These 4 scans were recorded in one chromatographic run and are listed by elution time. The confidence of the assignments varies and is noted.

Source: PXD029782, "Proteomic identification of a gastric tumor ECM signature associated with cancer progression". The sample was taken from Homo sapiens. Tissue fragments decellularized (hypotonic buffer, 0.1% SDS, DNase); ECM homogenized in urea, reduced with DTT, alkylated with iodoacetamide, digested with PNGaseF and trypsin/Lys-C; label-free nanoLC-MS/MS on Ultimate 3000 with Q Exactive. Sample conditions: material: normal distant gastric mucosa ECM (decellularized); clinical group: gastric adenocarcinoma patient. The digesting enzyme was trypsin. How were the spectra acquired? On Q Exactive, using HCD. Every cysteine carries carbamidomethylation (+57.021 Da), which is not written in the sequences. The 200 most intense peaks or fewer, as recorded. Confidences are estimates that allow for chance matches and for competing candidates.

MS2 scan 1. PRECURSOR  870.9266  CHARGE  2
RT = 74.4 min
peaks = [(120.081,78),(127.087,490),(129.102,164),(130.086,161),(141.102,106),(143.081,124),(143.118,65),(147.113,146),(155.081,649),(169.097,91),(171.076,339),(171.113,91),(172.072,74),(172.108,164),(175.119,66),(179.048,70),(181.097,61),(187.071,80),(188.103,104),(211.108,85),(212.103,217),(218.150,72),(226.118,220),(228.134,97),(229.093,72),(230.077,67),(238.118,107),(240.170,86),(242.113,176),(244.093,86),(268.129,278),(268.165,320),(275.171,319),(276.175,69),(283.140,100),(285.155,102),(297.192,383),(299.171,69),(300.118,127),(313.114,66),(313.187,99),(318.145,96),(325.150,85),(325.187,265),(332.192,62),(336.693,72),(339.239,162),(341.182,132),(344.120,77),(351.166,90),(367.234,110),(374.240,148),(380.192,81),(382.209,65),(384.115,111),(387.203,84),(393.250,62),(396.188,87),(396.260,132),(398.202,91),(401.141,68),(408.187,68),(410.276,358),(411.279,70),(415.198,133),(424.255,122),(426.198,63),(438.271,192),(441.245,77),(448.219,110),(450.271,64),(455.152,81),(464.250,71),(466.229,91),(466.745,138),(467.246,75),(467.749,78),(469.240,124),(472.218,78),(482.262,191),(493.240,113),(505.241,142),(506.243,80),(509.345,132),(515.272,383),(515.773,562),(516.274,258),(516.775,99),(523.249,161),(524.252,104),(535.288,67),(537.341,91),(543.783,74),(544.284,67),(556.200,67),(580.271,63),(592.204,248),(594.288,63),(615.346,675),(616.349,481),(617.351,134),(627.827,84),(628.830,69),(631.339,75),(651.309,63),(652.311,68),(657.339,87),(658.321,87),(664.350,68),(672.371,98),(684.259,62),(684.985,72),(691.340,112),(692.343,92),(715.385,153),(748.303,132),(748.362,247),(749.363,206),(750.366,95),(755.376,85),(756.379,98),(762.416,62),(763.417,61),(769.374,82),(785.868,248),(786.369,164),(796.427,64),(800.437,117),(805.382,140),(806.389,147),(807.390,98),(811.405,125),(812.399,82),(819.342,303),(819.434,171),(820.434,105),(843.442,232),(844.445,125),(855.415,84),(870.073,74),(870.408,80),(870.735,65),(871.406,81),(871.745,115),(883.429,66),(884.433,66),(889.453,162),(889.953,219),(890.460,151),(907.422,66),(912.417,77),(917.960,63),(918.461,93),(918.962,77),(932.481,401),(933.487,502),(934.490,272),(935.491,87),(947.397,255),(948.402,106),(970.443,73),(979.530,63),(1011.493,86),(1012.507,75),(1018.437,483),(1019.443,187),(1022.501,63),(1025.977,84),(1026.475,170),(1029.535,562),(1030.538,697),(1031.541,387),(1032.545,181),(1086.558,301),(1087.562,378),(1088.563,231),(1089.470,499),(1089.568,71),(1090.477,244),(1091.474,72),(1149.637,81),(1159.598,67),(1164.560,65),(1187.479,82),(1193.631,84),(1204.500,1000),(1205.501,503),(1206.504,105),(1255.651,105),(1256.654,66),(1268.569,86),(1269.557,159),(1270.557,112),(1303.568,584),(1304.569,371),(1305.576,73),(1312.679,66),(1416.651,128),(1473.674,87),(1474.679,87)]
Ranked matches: {"LGPGLVDAAQARPSDNC": 0.90}
Mods: only the fixed ones | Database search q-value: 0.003 | Protein: Amine oxidase [copper-containing] 3 (AOC3, Q16853) | Residues the ladder does not order: L1-G2, P13-N16
Assigned peaks:
a2: 143.118
b2: 171.113
y1: 179.048
int. GPG: 212.103
a3: 240.170
b3: 268.165
a4: 297.192
int. PSD: 300.118
b4: 325.187
int. PGLV: 367.234
a5: 410.276
a5 13C: 411.279
b5: 438.271
int. PGLVD: 482.262
a6: 509.345
b6: 537.341
y5: 592.204
y6: 748.303
y15^2: 785.868
y15^2 13C: 786.369
y7: 819.342
y8: 947.397
y8 13C: 948.402
y9: 1018.437
y9 13C: 1019.443
y10: 1089.470
y10 13C: 1090.477
y10 13C2: 1091.474
b12: 1149.637
y11-NH3: 1187.479
y11: 1204.500
y11 13C: 1205.501
y11 13C2: 1206.504
y12: 1303.568
y12 13C: 1304.569
y12 13C2: 1305.576
y13: 1416.651
y14: 1473.674
y14 13C: 1474.679

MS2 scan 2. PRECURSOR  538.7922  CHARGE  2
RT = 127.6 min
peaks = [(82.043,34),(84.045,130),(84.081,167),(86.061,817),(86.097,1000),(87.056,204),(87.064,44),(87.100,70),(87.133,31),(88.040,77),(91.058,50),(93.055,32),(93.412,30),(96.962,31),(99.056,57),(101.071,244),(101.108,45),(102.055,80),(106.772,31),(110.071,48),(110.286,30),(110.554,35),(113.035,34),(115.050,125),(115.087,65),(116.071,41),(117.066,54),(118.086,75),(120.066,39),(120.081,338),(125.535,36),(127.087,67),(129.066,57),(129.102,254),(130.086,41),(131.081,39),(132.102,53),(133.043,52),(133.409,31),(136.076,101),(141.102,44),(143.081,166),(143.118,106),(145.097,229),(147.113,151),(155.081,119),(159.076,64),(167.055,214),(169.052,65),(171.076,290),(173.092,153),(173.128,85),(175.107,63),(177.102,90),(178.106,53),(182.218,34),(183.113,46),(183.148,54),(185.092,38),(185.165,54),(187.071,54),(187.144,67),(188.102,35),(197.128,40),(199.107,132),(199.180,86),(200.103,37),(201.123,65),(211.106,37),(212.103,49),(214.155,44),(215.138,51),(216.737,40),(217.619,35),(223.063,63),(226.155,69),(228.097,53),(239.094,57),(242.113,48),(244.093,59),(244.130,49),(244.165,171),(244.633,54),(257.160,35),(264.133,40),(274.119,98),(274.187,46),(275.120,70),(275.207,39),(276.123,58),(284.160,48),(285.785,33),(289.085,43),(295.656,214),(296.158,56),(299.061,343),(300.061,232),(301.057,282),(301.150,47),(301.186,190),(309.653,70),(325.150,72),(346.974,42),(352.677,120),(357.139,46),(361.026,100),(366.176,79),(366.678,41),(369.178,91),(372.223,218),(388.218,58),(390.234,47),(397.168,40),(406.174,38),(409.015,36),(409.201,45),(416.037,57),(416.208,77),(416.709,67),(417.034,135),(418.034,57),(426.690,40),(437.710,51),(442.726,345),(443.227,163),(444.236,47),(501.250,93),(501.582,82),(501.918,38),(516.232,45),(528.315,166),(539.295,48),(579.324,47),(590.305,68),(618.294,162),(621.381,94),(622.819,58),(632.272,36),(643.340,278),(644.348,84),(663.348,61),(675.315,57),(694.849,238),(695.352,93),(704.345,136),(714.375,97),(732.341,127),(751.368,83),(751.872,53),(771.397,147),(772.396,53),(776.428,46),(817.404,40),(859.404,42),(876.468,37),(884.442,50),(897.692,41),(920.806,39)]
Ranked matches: {"TAQICIDKK": 0.55}
Assigned peaks:
imm. Q-NH3: 84.045
imm. K-NH3: 84.081
imm. L/I: 86.097
imm. L/I 13C: 87.100
imm. D: 88.040
imm. Q: 101.071
imm. K: 101.108
y1-H2O: 129.102
y1-NH3: 130.086
imm. C(cam): 133.043
a2: 145.097
y1: 147.113
b2-H2O: 155.081
b2: 173.092
y2: 275.207
b3: 301.150
y3-H2O: 372.223
y3: 390.234
y7-NH3^2: 444.236
y5: 663.348
y6: 776.428

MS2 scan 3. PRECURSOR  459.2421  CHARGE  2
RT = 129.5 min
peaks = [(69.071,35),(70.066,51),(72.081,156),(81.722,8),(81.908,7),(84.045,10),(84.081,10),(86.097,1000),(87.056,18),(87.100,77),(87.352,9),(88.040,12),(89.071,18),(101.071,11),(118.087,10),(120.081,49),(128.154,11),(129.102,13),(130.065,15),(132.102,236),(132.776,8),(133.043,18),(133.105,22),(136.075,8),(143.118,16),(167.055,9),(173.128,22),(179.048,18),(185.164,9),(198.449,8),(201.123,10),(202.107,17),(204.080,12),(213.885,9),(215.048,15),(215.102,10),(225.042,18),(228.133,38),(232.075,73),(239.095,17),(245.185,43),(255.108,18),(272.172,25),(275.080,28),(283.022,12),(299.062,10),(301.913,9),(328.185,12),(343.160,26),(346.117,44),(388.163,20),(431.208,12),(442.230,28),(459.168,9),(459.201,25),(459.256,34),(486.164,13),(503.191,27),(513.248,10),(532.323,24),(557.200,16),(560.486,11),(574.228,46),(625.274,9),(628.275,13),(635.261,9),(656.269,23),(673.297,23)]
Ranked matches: {"ACNLDVIL": 0.95}
Mods: only the fixed ones | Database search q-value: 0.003 | Protein: Collagen alpha-3(VI) chain (COL6A3, P12111) | Residues the ladder does not order: A1-C2, L4-D5
Assigned peaks:
imm. V: 72.081
imm. L/I: 86.097
imm. N: 87.056
imm. L/I 13C: 87.100
imm. D: 88.040
y1: 132.102
imm. C(cam): 133.043
y1 13C: 133.105
a2: 204.080
int. DV: 215.102
int. NL: 228.133
b2: 232.075
y2: 245.185
int. CN: 275.080
int. LDV: 328.185
int. NLD: 343.160
b3: 346.117
int. CNL: 388.163
int. NLDV: 442.230
int. CNLD: 503.191
b5-NH3: 557.200
b5: 574.228
b6-NH3: 656.269
b6: 673.297

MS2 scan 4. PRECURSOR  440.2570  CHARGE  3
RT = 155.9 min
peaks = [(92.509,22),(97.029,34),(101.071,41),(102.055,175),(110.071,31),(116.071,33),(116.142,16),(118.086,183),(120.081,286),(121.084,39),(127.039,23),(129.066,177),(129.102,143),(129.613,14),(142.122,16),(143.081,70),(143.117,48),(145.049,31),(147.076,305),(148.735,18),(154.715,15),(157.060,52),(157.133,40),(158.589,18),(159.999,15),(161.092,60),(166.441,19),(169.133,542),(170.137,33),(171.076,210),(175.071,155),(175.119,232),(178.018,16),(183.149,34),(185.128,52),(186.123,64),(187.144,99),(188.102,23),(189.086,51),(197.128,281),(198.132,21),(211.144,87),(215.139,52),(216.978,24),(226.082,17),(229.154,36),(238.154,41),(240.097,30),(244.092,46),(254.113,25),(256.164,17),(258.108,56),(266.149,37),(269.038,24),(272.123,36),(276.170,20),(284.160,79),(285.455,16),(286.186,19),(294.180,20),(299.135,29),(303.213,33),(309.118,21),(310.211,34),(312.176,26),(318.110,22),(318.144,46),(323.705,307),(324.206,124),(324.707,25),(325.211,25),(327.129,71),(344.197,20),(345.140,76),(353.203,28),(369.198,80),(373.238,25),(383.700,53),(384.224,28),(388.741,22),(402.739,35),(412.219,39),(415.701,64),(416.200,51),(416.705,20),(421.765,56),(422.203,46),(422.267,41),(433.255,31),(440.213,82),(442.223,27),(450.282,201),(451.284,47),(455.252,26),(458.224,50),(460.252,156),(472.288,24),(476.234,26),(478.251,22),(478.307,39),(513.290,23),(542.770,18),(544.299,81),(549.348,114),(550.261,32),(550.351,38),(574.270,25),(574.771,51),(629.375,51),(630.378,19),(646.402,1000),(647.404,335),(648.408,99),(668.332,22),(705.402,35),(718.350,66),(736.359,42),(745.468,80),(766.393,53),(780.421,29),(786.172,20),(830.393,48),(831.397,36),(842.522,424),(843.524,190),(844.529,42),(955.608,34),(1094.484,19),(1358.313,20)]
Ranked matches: {"SSSTLPVPVFKR isolated at M+1": 0.99}
Mods: none | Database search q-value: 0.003 | Protein: C-X-C motif chemokine 13 (CXCL13, O43927) | Residues the ladder does not order: S3-T4
Assigned peaks:
imm. F: 120.081
imm. F 13C: 121.084
a2: 147.076
b2-H2O: 157.060
int. ST-CO: 161.092
int. PV-CO: 169.133
int. PV-CO 13C: 170.137
int. ST-H2O: 171.076
b2: 175.071
y1: 175.119
int. LP-CO: 183.149
int. TL-CO: 187.144
int. ST: 189.086
int. PV: 197.128
int. PV 13C: 198.132
int. LP: 211.144
int. TL: 215.139
b3-H2O: 244.092
int. FK: 276.170
y2-NH3: 286.186
int. PVP: 294.180
y2: 303.213
int. LPV: 310.211
y5^2: 323.705
y5^2 13C: 324.206
y5^2 13C2: 324.707
int. PVF: 344.197
b4-H2O: 345.140
y6^2: 373.238
y7^2: 421.765
y7^2 13C: 422.267
y3-NH3: 433.255
y3: 450.282
y3 13C: 451.284
b5-H2O: 458.224
int. PVFK: 472.288
b5: 476.234
y8^2: 478.307
y4: 549.348
y4 13C: 550.351
y5-NH3: 629.375
y5-NH3 13C: 630.378
y5: 646.402
y5 13C: 647.404
y5 13C2: 648.408
y6: 745.468
y7: 842.522
y7 13C: 843.524
y7 13C2: 844.529
y8: 955.608